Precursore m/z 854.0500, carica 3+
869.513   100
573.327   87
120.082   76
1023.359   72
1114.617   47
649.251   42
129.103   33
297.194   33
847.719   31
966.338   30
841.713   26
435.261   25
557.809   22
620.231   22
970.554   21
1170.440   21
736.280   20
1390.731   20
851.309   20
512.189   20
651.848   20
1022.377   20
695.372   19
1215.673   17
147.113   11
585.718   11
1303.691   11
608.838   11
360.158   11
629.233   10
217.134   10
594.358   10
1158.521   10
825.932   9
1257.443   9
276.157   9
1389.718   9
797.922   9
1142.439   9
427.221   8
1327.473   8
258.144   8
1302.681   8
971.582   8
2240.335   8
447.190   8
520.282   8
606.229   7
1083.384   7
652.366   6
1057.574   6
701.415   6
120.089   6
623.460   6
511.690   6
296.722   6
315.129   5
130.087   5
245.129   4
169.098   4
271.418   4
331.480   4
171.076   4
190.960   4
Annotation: 147.113 = y1 +K | 276.157 = y2 +E | 573.327 = y5 +PTV | 701.415 = y6 +K | 869.513 = y8 +PA | 435.261 = y8++ | 970.554 = y9 +T | 1057.574 = y10 +S | 1114.617 = y11 +G | 557.809 = y11++ | 1215.673 = y12 +T | 1302.681 = y13 +S | 651.848 = y13++ | 1389.718 = y14 +S | 695.372 = y14++ | 129.103 = y1-H2O | 130.087 = y1-NH3 | 258.144 = y2-H2O | 1327.473 = b13-H2O | 169.098 = int(PA) | 297.194 = int(PAK) | 427.221 = int(PTVE) | 120.082 = Imm-F | 1303.691 = y13 isotope
Plausible peptides:
1. (+42.01)-FGDSSDSDNGFSSTGSTPAKPTVEK: very likely
Modified residues: acetylation on the N-terminus; Precursor error: +1.3 ppm; Matched intensity: 52%; Protein match: m7GpppN-mRNA hydrolase (DCP2, Q8IU60); Position in protein: 243-267; Taxon: Homo sapiens; Observed mass: 2559.128 Da

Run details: The sample was obtained from Homo sapiens. Digestion enzyme: trypsin. Dissociation method: HCD.